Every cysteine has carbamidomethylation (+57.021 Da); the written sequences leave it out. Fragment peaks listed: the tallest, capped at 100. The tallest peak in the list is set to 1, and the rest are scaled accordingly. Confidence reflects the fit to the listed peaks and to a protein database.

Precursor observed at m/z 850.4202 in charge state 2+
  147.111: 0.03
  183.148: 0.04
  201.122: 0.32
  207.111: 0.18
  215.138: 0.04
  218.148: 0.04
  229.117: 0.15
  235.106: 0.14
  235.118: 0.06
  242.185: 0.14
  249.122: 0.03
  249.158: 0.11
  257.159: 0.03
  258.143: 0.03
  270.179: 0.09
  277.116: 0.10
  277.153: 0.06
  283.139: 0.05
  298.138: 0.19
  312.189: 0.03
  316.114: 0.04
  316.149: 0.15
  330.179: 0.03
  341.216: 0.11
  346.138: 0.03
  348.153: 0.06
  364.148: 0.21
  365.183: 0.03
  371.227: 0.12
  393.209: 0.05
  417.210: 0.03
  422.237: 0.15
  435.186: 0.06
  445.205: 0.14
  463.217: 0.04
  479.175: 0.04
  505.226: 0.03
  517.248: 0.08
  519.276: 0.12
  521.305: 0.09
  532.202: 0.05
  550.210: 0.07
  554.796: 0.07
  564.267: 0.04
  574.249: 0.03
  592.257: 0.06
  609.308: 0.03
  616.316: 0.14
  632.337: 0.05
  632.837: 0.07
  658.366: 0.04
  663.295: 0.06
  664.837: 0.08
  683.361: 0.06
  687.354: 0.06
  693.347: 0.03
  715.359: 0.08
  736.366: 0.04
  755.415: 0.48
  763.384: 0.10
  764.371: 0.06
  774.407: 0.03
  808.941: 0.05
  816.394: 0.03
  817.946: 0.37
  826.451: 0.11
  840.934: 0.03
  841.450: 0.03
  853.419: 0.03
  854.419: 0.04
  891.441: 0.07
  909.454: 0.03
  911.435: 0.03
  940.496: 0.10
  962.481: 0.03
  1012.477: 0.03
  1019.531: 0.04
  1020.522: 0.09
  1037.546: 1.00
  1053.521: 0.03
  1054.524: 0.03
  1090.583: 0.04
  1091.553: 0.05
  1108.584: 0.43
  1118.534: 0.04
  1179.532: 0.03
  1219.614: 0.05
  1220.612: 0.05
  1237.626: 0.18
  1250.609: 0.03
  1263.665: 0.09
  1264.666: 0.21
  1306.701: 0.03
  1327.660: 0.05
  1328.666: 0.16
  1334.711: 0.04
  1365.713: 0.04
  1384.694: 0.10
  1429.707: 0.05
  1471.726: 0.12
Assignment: DISFEAPNAPHVFQK
Reliability: almost certain
Lower-ranked matches: none found
Modifications: none
Chemical formula: C78H114N20O23
Theoretical neutral mass: 1698.8366 Da
Mass error: -6.3 ppm
Matched intensity: 62%
Bond coverage: 12 of 14
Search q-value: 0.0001
Residues the ladder does not order: D1-I2, F13-Q14
Peak assignments: y1 = 147.111 | a2 = 201.122 | int SF-CO = 207.111 | b2 = 229.117 | int SF = 235.106 | int PH = 235.118 | int FE-CO = 249.122 | y2-H2O = 257.159 | y2-NH3 = 258.143 | int FE = 277.116 | int APN = 283.139 | b3-H2O = 298.138 | b3 = 316.149 | int SFE-H2O = 346.138 | int FEA = 348.153 | int SFE = 364.148 | y3 = 422.237 | int SFEA = 435.186 | b4-H2O = 445.205 | b4 = 463.217 | int PNAPH = 517.248 | y9 2+ = 519.276 | y4 = 521.305 | y10 2+ = 554.796 | a5 = 564.267 | b5-H2O = 574.249 | b5 = 592.257 | int PHVFQ = 609.308 | int PNAPHV = 616.316 | y5 = 658.366 | b6 = 663.295 | y13 2+ = 736.366 | y6 = 755.415 | y7 = 826.451 | y8 = 940.496 | y9-NH3 = 1020.522 | y9 = 1037.546 | y10-NH3 = 1091.553 | y10 = 1108.584 | b11 = 1179.532 | y11-H2O = 1219.614 | y11-H2O 13C = 1220.612 | y11 = 1237.626 | y12 = 1384.694 | y13 = 1471.726

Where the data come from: Proteins were cut into peptides with trypsin. Mass spectrometer: Orbitrap Fusion Lumos. Fragmentation method: HCD.